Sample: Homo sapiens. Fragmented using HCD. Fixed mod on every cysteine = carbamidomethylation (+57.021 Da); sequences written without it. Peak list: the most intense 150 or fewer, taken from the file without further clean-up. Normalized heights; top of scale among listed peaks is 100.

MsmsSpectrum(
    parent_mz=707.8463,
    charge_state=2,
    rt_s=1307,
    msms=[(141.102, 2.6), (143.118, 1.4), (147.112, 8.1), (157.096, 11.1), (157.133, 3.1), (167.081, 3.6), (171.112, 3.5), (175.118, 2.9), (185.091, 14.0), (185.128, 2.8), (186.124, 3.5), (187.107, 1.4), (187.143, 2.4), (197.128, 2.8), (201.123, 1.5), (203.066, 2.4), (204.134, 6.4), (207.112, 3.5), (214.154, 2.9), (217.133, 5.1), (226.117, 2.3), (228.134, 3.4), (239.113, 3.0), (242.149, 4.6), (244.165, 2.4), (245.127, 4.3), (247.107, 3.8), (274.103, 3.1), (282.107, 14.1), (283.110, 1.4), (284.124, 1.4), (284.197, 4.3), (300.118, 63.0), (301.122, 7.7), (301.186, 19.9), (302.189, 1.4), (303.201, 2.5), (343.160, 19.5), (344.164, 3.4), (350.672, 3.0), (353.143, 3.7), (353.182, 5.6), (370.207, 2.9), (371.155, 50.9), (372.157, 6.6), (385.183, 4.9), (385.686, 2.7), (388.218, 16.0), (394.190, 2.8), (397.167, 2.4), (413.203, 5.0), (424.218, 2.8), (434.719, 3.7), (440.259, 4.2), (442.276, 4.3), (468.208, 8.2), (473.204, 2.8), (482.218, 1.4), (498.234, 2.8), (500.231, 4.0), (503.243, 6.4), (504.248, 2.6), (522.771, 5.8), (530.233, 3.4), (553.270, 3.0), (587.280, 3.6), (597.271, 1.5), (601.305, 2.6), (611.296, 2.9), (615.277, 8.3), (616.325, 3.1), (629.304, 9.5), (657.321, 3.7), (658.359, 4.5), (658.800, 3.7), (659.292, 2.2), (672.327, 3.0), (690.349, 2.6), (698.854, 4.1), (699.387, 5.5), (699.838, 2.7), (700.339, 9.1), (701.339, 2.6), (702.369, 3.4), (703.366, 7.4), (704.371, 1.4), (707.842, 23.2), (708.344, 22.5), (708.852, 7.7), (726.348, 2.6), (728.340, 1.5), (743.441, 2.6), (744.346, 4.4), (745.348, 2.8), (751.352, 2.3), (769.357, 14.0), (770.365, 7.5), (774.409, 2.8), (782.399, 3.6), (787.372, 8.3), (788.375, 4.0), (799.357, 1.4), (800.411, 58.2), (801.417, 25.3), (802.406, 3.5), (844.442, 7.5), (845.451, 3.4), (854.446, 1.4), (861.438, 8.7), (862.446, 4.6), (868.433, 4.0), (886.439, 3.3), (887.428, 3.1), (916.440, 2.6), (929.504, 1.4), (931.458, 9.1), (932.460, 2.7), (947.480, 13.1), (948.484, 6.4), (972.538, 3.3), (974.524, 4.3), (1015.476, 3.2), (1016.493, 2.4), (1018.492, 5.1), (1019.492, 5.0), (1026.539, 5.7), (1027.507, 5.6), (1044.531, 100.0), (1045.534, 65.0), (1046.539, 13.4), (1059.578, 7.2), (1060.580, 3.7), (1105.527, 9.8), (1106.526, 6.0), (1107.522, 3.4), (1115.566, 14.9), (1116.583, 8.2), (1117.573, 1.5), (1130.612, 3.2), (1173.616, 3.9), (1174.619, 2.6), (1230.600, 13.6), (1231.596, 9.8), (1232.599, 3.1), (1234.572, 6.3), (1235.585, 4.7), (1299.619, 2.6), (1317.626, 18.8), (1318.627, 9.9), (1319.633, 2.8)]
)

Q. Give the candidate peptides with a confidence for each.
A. PSDAPFPSLDSPGK (99%)

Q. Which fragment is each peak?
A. 147.11: y1+, 204.13: y2+, 301.19: y3+, 388.22: y4+, 503.24: y5+, 616.33: y6+, 800.41: y8+, 947.48: y9+, 1044.53: y10+, 522.77: y10++, 1115.57: y11+, 1230.60: y12+, 1317.63: y13+, 185.09: b2+, 300.12: b3+, 371.16: b4+, 468.21: b5+, 615.28: b6+, 799.36: b8+, 186.12: y2-H2O+, 187.11: y2-NH3+, 370.21: y4-H2O+, 782.40: y8-H2O+, 1027.51: y10-NH3+, 1299.62: y13-H2O+, 167.08: b2-H2O+, 282.11: b3-H2O+, 353.14: b4-H2O+, 157.10: a2+, 343.16: a4+, 587.28: a6+, 707.84: prec++, 201.12: internal SL, 203.07: internal SD, 217.13: internal PF-CO, 245.13: internal PF, 274.10: internal SDA, 284.12: internal DAP, 413.20: internal PSLD, 500.23: internal PSLDS, 657.32: internal PFPSLD, 283.11: b3-H2O+ isotope, 301.12: b3+ isotope, 302.19: y3+ isotope, 344.16: a4+ isotope, 372.16: b4+ isotope, 504.25: y5+ isotope, 708.34: prec++ isotope, 801.42: y8+ isotope, 948.48: y9+ isotope, 1045.53: y10+ isotope, 1046.54: y10+ 2nd isotope, 1231.60: y12+ isotope, 1232.60: y12+ 2nd isotope, 1318.63: y13+ isotope, 1319.63: y13+ 2nd isotope

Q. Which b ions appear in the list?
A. b2, b3, b4, b5, b6 and b8.